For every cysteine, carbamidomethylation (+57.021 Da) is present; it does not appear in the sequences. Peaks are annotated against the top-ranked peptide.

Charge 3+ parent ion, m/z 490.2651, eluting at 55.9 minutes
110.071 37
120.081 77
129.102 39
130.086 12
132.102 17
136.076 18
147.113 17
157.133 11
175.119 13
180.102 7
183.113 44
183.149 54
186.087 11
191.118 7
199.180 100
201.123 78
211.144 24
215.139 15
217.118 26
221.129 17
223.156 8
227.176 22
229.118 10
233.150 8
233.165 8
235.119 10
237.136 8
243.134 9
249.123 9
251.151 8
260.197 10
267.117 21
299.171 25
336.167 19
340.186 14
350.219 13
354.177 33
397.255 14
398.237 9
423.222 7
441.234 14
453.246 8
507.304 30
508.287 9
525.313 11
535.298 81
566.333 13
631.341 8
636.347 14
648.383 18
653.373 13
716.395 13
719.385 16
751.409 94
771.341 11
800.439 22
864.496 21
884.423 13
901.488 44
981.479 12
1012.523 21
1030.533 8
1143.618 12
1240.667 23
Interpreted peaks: 147.11 is y1+ +K, 260.20 is y2+ +I, 397.26 is y3+ +H, 525.31 is y4+ +Q, 653.37 is y5+ +Q, 800.44 is y6+ +F, 901.49 is y7+ +T, 1030.53 is y8+ +E, 1143.62 is y9+ +L, 1240.67 is y10+ +P, 229.12 is b2+ +EV, 129.10 is y1-H2O+, 130.09 is y1-NH3+, 507.30 is y4-H2O+, 508.29 is y4-NH3+, 636.35 is y5-NH3+, 1012.52 is y8-H2O+, 201.12 is a2+, 340.19 is int PLE, 441.23 is int PLET, 110.07 is imm(H), 120.08 is imm(F)
Best match: EVPLETFQQHIK
Probability correct: 0.99
Next best: none in contention
Mods: none
Formula: C67H105N17O20
Matched intensity: 37%
Cleavages seen: 10 of 11
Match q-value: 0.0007
Measured neutral mass: 1467.773 Da

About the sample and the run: The proteins underwent trypsin digestion. Note that the instrument was Orbitrap Exploris 480.